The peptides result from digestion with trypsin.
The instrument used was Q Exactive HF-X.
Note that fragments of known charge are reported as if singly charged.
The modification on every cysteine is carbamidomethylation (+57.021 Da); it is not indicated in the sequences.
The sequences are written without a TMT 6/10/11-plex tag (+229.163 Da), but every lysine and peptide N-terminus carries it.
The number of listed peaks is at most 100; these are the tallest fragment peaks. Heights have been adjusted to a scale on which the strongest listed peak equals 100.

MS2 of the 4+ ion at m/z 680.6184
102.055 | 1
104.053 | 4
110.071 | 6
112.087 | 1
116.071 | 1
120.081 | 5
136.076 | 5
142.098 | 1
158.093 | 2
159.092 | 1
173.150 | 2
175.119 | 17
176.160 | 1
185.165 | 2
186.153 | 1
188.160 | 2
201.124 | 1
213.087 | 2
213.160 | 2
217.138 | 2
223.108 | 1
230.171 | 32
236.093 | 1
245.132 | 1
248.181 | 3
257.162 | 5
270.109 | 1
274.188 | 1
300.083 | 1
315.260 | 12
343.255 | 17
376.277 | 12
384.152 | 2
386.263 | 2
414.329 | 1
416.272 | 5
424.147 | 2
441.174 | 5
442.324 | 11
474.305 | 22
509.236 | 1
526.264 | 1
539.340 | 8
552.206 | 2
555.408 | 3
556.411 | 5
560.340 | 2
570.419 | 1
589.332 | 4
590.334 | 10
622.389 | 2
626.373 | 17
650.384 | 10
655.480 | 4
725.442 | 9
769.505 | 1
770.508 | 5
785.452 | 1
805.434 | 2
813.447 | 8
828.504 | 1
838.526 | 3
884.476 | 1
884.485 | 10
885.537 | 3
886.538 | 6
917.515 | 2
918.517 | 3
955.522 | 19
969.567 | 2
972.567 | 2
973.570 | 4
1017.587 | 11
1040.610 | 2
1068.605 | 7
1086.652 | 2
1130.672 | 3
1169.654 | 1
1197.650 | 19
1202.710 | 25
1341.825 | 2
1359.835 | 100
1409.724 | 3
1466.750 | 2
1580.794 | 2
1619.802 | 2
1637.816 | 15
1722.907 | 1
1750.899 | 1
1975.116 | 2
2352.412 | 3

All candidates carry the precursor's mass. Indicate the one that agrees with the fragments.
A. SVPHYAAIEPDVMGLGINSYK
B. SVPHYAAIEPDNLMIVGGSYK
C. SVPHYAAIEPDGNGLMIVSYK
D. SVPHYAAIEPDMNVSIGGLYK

C; SVPHYAAIEPDGNGLMIVSYK.

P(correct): 0.99
Annotation:
mz,ion
376.277,y1
539.340,y2
626.373,y3
725.442,y4
838.526,y5
969.567,y6
416.272,b2
650.384,b4
813.447,b5
884.485,b6
955.522,b7
1068.605,b8
1197.650,b9
1409.724,b11
1466.750,b12
1580.794,b13
1637.816,b14
1750.899,b15
1619.802,b14-H2O
622.389,a4
785.452,a5
1040.610,a8
1169.654,a9
1722.907,a15
270.109,internal PDG
384.152,internal PDGN
441.174,internal PDGNG
102.055,imm. E
104.053,imm. M
110.071,imm. H
136.076,imm. Y
230.171,tag ion